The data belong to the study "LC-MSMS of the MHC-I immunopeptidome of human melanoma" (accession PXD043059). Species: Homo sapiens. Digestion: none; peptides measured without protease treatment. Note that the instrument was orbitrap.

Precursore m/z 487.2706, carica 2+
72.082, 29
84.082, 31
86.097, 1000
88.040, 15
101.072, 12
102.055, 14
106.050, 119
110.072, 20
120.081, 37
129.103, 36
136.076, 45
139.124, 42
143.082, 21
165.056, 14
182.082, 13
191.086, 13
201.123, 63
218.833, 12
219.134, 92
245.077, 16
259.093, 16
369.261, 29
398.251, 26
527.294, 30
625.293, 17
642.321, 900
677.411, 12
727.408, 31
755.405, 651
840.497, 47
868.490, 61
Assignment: RQLEDILS, probability 0.99
Modified residues: none; Theoretical neutral mass: 972.5240 Da; Mass error: +2.7 ppm; Matched intensity: 89%; Bonds covered: 5 of 7; Species: Homo sapiens
Annotation: {"106.050": "y1", "219.134": "y2", "398.251": "b3", "527.294": "b4", "642.321": "b5", "755.405": "b6", "868.490": "b7", "88.040": "y1-H2O", "201.123": "y2-H2O", "625.293": "b5-NH3", "727.408": "a6", "840.497": "a7", "245.077": "int ED", "86.097": "imm L/I", "101.072": "imm Q", "102.055": "imm E"}